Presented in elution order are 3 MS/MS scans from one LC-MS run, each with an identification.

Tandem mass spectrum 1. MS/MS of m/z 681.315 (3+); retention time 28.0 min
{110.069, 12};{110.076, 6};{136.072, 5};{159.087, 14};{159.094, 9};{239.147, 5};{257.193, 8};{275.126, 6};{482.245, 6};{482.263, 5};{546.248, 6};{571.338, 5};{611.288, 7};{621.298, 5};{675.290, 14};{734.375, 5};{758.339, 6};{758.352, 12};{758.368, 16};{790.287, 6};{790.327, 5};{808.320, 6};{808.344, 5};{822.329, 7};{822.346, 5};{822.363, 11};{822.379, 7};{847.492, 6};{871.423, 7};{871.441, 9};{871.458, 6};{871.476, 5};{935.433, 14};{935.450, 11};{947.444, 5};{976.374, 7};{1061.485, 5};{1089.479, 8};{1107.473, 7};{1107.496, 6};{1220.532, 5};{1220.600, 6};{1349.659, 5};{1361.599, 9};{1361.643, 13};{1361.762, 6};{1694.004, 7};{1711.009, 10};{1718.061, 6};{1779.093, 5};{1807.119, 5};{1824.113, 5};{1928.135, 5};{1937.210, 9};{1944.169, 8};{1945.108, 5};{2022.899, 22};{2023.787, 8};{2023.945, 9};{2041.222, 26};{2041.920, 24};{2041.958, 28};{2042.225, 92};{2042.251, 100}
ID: ESWMHHWLLFEM(+15.99)SRH
Posterior probability: 0.90
Also possible: nothing close
PTMs: oxidation on M12
Molecular formula: C93H128N26O23S2
Calculated monoisotopic mass: 2040.9087 Da
Intensity explained: 24%
Protein's organism: Homo sapiens
Observed mass: 2040.923 Da
Annotation: 546.25 y4; 675.29 y5; 822.36 y6; 935.43 y7; 808.32 b6; 1107.47 b8; 1220.60 b9; 482.25 y4-CH4SO; 611.29 y5-CH4SO; 758.37 y6-CH4SO; 871.44 y7-CH4SO; 790.33 b6-H2O; 976.37 b7-H2O; 1089.48 b8-H2O; 1349.66 b10-H2O; 2041.92 p; 110.07 immonium H; 159.09 immonium W

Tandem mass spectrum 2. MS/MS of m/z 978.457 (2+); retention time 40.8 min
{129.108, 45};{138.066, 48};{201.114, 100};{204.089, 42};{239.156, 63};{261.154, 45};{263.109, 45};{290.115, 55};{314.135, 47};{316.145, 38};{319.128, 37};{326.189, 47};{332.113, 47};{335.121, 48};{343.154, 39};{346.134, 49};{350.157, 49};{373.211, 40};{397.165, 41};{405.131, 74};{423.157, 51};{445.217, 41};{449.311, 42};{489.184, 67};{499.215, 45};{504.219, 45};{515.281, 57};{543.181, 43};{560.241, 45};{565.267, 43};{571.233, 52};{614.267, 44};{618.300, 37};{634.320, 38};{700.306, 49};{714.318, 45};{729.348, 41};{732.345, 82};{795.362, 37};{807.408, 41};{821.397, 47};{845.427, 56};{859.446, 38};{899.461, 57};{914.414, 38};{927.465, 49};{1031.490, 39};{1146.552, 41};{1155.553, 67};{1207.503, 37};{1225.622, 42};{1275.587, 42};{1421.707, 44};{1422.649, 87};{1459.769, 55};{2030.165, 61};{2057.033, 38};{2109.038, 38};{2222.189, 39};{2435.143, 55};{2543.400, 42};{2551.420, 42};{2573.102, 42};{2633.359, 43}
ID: SSDLNKSIWDEFISDEA
Posterior probability: 0.90
Also possible: nothing close
PTMs: none
Molecular formula: C85H126N20O33
Calculated monoisotopic mass: 1954.8796 Da
Intensity explained: 16%
Protein's organism: Homo sapiens
Observed mass: 1954.899 Da
Annotation: 732.35 b7; 845.43 b8; 1031.49 b9; 1146.55 b10; 1275.59 b11; 1422.65 b12; 499.22 b5-H2O; 714.32 b7-H2O; 565.27 b10-NH3²⁺

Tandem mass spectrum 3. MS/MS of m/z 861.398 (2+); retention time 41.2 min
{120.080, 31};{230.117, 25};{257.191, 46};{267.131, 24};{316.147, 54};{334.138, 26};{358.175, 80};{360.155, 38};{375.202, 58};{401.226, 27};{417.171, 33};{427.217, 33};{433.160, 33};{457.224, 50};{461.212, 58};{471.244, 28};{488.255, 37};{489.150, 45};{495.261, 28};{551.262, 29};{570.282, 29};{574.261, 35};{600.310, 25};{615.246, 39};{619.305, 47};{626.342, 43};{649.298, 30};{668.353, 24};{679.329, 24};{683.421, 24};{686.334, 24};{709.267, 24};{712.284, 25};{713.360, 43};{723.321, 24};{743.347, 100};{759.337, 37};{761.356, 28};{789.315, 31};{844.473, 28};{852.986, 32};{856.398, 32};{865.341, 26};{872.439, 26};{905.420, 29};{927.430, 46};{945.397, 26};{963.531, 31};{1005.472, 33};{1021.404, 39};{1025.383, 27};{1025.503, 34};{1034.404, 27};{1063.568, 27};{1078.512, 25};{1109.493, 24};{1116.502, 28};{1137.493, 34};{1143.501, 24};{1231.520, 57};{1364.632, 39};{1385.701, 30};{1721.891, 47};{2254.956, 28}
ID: DELSEKGIEDDLMDL
Posterior probability: 0.90
Also possible: nothing close
PTMs: none
Molecular formula: C71H116N16O31S
Calculated monoisotopic mass: 1720.7713 Da
Intensity explained: 15%
Protein's organism: Homo sapiens
Observed mass: 1720.781 Da
Annotation: 1364.63 y12; 358.18 b3; 759.34 b7; 872.44 b8; 1116.50 b10; 1231.52 b11; 360.16 y3-H2O; 945.40 y8-H2O

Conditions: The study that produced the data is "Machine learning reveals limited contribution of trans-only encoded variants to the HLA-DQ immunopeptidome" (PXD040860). Origin (species): Homo sapiens. Digestion: none; peptides measured without protease treatment. MS instrument: TripleTOF 5600.